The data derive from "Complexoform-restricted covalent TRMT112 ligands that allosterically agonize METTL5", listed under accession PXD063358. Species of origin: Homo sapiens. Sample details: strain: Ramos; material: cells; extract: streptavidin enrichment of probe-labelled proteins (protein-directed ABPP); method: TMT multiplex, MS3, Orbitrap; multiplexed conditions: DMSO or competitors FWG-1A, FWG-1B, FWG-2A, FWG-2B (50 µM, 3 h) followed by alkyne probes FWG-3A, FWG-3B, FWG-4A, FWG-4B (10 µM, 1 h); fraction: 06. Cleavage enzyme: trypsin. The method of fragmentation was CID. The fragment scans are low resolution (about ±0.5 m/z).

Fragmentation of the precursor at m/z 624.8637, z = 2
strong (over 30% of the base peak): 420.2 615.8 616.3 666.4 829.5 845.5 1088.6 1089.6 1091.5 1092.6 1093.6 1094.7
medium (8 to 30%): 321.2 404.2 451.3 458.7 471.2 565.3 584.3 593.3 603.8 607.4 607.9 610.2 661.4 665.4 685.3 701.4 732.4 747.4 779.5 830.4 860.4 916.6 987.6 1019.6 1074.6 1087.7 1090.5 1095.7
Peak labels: y4 at 404.2 | y7 at 701.4 | y8 at 829.5 | b1 at 420.2 | b3 at 661.4 | b4 at 732.4 | b5 at 845.5 | b6 at 916.6 | b7 at 987.6 | b8 at 1074.6 | parent-18^2 at 615.8 | y8+i at 830.4
Peptide: [TMTpro]-DQLAIAASR
Confidence: secure, 99%
Modified residues: a TMTpro tag on the N-terminus; Chemical formula: C47[13C]7H94N14[15N]2O17; Calculated monoisotopic mass: 1247.7158 Da; Precursor error: -2.4 ppm; Intensity explained: 30%; Source protein: Zinc fingers and homeoboxes protein 2 (ZHX2, Q9Y6X8); Position in protein: 509-517; Taxon: Homo sapiens